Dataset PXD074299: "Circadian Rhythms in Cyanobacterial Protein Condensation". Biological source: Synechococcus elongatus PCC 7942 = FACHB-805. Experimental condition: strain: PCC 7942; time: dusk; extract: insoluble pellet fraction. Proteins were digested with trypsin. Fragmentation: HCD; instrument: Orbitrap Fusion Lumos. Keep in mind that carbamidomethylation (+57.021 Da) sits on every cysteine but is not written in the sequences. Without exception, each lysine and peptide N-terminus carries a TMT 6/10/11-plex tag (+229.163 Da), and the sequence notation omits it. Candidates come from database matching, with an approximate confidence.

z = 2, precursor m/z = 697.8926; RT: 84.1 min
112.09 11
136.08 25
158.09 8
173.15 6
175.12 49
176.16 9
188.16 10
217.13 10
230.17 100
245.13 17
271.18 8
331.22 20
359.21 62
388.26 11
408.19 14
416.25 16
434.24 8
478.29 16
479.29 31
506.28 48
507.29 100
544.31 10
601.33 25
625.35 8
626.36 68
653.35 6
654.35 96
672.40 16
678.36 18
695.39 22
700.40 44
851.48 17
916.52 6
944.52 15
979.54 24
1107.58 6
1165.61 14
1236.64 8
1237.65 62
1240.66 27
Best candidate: WQGVPFYLR
ID confidence: confident, 99%
PTMs: only the fixed ones
Molecular formula: C66[13C]4H100N15[15N]O14
Calculated monoisotopic mass: 1393.7709 Da
Precursor mass error: -0.2 ppm
Bond coverage: 7 of 8
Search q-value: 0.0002
Protein match: Glucose-6-phosphate 1-dehydrogenase (zwf, P29686)
Taxon: Synechococcus elongatus
Measured neutral mass: 1393.771 Da
Order taken from the database: P5-F6
Explained peaks: imm R-17 (112.09), imm Y (136.08), y1-17 (158.09), y1 (175.12), cleaved tag (230.17), y2-17 (271.18), a1 (388.26), int PFY (408.19), b1 (416.25), y3-17 (434.24), b2 (544.31), b3 (601.33), a4 (672.40), y5-17 (678.36), y5 (695.39), b4 (700.40), y7 (851.48), a6 (916.52), b6 (944.52), y8 (979.54), b7 (1107.58)